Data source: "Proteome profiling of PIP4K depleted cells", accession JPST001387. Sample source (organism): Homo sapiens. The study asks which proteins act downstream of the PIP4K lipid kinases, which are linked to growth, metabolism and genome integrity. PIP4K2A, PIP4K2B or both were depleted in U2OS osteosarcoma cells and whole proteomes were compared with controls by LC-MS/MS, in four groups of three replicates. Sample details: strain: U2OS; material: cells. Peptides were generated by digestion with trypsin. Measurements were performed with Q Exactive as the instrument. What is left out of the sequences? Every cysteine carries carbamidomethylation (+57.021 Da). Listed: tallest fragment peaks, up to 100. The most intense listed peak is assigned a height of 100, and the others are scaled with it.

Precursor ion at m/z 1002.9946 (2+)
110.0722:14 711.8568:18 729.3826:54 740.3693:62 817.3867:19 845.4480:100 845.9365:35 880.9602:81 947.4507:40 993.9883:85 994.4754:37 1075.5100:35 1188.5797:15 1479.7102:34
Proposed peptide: EDAPIGPHLQSMPSEQIR
Estimated confidence: fairly high
Calculated monoisotopic mass: 2003.9735 Da | Intensity explained: 94% | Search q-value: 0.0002 | Source protein: Eukaryotic translation initiation factor 3 subunit A (EIF3A, Q14152) | Location: 503-520 | Protein's organism: Homo sapiens | Neutral mass: 2003.975 Da
Annotated peaks: 729.3826 is y6; 947.4507 is y8 +SM; 1075.5100 is y9 +Q; 1188.5797 is y10 +L; 711.8568 is y12 2+ +PH; 1479.7102 is y13 +G; 740.3693 is y13 2+; 845.4480 is y15 2+ +PI; 880.9602 is y16 2+ +A; 817.3867 is b8; 993.9883 is parent-H2O 2+; 994.4754 is parent-NH3 2+; 110.0722 is immonium H